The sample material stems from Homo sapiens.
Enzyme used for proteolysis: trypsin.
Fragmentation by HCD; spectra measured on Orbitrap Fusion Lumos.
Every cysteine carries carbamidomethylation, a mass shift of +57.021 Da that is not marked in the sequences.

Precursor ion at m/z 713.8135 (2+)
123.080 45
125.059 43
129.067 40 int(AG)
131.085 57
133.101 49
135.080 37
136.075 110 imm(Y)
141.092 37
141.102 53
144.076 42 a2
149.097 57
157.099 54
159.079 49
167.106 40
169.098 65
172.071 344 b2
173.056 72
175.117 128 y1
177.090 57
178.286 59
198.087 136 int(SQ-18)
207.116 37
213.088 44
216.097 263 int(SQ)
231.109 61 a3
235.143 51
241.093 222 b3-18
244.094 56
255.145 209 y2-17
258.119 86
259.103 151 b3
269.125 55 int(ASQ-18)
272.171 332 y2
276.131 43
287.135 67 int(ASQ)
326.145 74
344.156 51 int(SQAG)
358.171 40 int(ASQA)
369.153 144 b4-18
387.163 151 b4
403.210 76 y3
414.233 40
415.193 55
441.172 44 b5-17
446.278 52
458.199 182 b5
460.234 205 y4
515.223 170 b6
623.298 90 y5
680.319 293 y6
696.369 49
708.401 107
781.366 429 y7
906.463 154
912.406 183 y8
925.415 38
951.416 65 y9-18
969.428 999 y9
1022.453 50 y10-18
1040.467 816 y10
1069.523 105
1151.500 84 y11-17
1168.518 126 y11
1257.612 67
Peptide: [+43.0058]-GASQAGMTGYGMPR
Confidence in the match: 0.90
Modifications: carbamylation on the N-terminus
Monoisotopic mass: 1425.6129 Da
Explained intensity: 78%
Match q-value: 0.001